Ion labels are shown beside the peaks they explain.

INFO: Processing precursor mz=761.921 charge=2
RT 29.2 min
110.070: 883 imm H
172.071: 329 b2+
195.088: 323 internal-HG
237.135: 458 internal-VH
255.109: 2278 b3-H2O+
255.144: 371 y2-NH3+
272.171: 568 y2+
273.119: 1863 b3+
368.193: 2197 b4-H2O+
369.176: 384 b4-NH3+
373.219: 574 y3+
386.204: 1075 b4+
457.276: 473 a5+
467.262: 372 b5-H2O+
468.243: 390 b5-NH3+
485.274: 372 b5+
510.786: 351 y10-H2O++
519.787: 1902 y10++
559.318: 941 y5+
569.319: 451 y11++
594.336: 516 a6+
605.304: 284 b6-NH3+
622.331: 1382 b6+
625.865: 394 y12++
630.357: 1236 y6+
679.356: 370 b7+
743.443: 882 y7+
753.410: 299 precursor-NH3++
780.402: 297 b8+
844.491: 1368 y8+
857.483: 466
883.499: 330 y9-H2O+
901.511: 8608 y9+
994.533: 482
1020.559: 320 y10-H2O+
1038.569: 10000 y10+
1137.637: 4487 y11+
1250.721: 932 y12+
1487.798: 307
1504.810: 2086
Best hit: NGTIVHGTIASVTPR
Confidence: confident
Lower-ranked matches: none close
Elemental formula: C65H111N21O21; Calculated monoisotopic mass: 1521.8263 Da; Matched intensity: 94%; Backbone bonds with an ion: 11 of 14; Source protein: Small nuclear ribonucleoprotein Sm D1 (SMACR_00442, A0A8S8ZUI7); Location: 21-35; Organism: Sordaria macrospora; Observed mass: 1521.827 Da; Stretches of unproven order: N1-G2, S11-V12, P14-R15

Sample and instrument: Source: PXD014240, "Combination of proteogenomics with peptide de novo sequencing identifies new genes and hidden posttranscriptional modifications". Material from Sordaria macrospora was analysed. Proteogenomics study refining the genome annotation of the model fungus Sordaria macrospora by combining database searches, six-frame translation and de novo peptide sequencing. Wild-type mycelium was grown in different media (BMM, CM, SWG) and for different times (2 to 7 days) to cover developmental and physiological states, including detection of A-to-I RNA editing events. Experimental condition: strain: R19027 (wild type); genotype: wild type; genome: PRJNA391581; material: mycelium; time: 7 days; medium: BMM liquid medium; method: trypsin digestion, pH 8. The protease used was trypsin.